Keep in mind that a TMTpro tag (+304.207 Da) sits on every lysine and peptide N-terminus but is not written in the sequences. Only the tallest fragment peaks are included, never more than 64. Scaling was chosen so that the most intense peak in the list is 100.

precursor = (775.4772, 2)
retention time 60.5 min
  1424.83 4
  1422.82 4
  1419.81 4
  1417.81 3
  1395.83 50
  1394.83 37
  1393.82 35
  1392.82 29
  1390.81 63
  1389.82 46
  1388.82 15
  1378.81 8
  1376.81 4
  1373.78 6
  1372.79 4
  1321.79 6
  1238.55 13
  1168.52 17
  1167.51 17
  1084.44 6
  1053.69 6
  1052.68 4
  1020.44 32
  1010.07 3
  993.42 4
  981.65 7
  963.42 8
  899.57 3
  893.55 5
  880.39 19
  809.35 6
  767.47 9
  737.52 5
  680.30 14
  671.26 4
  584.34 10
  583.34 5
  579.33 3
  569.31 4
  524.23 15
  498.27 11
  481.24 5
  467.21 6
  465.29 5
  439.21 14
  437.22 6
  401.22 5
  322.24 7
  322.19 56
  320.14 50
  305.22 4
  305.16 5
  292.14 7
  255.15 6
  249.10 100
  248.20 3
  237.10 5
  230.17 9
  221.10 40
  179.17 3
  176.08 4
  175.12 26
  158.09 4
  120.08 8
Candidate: KIMAPPER, probability 90%
PTMs: only the fixed ones | Calculated monoisotopic mass: 1548.9307 Da | Explained intensity: 8% | Backbone bonds with an ion: 5 of 7 | Protein match: Capping protein inhibiting regulator of actin like (Cracdl, E9Q3M9) | Residues the ladder does not order: I2-M3, P6-E7
Annotated peaks:
158.09	y1-NH3+
175.12	y1+
305.22	intact tag
401.22	y3+
481.24	y4-NH3+
498.27	y4+
569.31	y5+
737.52	b1+
981.65	b3+
1052.68	b4+

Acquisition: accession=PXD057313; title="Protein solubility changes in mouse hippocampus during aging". organism=Mus musculus. Sample details: run type: fraction series; material: hippocampus; fraction: 12. The digest was prepared with trypsin. Mass spectrometer Orbitrap Exploris 480, fragmentation HCD.